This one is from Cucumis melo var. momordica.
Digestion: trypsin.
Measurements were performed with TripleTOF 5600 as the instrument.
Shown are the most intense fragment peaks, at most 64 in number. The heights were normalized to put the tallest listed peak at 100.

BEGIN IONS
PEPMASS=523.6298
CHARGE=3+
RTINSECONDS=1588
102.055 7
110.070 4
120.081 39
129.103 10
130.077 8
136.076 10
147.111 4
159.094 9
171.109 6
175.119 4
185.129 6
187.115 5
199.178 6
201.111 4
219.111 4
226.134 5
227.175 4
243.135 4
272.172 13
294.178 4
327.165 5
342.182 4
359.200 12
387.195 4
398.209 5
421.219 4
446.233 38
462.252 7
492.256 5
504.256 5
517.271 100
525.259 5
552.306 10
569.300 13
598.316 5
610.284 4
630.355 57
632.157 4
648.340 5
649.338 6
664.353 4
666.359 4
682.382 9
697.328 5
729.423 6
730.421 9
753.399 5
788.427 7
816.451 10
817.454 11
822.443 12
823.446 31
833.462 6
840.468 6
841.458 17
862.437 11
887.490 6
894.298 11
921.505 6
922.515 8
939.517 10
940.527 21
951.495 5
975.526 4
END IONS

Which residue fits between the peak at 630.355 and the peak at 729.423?
Subtraction gives 99.068, which matches the residue mass of valine (V) (99.068).

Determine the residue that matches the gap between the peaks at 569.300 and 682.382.
A gap of 113.082 fits leucine or isoleucine (L/I), residue mass 113.084.

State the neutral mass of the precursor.
First m/z − 1.00728, then × 3: 1567.868 Da.

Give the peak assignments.
mz,ion
175.119,y1
359.200,y3
446.233,y4
517.271,y5
630.355,y6
729.423,y7
816.451,y8
887.490,y9
569.300,b5
682.382,b6
939.517,b9
822.443,b8-H2O
921.505,b9-H2O
185.129,internal IA
327.165,internal PQT
598.316,internal PQTIAS

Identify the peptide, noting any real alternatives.
KNPQTIASVLASPSR (99%)

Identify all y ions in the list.
y1, y3, y4, y5, y6, y7, y8 and y9.

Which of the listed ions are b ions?
b5, b6 and b9.

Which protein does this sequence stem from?
protein-disulfide reductase (E6C27_scaffold64G001300, A0A5A7T778), residues 500 to 514 (shared; other genes: 1).

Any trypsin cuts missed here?
The peptide has 1, after K1.